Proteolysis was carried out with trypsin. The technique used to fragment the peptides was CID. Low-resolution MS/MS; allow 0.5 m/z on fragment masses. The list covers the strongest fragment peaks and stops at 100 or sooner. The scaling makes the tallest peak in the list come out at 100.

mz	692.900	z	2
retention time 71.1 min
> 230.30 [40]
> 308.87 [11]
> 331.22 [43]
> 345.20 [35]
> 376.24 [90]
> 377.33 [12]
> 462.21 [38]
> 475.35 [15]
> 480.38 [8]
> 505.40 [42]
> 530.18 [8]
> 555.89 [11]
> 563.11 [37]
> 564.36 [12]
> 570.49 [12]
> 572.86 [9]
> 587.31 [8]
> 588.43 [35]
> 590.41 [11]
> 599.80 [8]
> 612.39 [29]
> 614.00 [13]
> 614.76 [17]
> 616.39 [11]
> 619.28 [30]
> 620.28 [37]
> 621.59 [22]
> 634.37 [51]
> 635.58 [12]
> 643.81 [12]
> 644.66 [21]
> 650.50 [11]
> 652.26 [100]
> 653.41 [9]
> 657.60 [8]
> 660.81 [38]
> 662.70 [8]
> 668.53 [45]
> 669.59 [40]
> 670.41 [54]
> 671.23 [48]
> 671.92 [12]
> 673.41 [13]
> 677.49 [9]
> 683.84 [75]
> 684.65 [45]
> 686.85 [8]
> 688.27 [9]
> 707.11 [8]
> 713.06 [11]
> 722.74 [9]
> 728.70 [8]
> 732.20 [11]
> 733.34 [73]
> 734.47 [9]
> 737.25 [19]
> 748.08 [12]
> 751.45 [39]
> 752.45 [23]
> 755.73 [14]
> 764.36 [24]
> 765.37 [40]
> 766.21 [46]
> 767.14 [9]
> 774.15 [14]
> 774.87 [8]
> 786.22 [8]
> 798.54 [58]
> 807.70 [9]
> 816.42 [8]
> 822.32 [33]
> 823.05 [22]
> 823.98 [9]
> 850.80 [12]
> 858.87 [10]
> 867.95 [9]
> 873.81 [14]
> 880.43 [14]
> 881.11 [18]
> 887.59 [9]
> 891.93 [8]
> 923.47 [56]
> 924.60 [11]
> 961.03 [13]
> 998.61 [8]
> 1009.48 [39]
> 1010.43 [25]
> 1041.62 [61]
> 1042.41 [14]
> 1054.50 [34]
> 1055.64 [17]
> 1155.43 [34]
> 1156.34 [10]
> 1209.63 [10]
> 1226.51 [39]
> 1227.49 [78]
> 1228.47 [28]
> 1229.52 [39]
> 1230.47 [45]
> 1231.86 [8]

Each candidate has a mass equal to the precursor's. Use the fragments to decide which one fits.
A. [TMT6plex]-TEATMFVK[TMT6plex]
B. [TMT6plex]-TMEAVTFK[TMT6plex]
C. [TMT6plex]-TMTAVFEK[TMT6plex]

Result: C, [TMT6plex]-TMTAVFEK[TMT6plex]. Series b and y, matched ions: 6 for A, 7 for B and 14 for C.

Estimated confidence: 0.99
Annotated peaks: y1 = 376.24, y2 = 505.40, y3 = 652.26, y4 = 751.45, y5 = 822.32, y6 = 923.47, y7 = 1054.50, b1 = 331.22, b2 = 462.21, b4 = 634.37, b5 = 733.34, b6 = 880.43, b7 = 1009.48, b4-H2O = 616.39, precursor-H2O^2 = 683.84, y1+i = 377.33, y3+i = 653.41, b5+i = 734.47, y4+i = 752.45, y6+i = 924.60, b7+i = 1010.43, y7+i = 1055.64